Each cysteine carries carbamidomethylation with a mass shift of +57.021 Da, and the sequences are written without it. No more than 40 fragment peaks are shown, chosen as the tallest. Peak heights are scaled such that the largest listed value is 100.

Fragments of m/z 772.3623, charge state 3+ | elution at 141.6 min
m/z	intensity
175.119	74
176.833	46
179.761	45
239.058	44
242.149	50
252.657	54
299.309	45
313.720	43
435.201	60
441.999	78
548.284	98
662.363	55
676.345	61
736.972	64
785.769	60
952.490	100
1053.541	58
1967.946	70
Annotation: 952.490 y7; 548.284 y4; 175.119 y1; 676.345 y5; 435.201 y3; 1053.541 y8; 242.149 internal LQ
Assignment: GFFDPNNNENLTYLQLMER
Confidence in the match: fairly high, 90%
Precursor error: -1.6 ppm
Explained intensity: 45%
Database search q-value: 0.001
Organism: Sparus aurata
Observed mass: 2314.065 Da

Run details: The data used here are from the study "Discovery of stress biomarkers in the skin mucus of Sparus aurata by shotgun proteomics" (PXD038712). Sample: Sparus aurata. enzyme=trypsin. Spectra were acquired on Q Exactive.